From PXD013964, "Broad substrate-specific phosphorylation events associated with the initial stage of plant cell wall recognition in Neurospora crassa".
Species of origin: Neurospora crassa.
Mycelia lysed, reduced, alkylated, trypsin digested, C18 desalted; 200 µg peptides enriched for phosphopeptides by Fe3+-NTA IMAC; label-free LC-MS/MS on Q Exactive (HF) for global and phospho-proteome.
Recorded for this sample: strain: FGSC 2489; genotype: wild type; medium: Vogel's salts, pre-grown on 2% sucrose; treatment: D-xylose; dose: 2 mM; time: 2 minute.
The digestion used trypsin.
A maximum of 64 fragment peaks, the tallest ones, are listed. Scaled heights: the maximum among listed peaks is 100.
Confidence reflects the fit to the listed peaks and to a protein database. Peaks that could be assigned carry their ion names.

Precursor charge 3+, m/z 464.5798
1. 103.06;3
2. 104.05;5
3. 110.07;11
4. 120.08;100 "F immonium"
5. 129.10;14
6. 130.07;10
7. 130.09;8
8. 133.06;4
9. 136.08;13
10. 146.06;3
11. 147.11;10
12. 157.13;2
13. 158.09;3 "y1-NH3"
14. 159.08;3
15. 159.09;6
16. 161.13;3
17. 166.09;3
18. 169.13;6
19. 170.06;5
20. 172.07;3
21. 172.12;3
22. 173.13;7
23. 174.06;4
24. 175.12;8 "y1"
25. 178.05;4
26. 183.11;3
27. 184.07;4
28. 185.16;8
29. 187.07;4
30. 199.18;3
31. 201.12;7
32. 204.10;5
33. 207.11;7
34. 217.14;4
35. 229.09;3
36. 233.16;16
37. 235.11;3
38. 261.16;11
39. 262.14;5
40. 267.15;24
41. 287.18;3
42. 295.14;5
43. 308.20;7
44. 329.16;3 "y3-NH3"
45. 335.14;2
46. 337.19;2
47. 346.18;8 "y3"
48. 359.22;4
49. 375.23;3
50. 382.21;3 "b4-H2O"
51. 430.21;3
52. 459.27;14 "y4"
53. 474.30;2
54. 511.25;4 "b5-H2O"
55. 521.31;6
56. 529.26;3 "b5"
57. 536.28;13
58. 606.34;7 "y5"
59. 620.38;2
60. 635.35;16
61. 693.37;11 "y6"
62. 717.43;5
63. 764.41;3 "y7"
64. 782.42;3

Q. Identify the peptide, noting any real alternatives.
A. QASIEVASFINGR 99%

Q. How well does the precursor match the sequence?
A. Theoretical m/z 464.5808; mass error -2.1 ppm.

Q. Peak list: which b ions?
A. b5.

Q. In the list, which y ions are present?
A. y1, y3, y4, y5, y6 and y7.

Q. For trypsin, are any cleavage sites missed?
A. None were missed.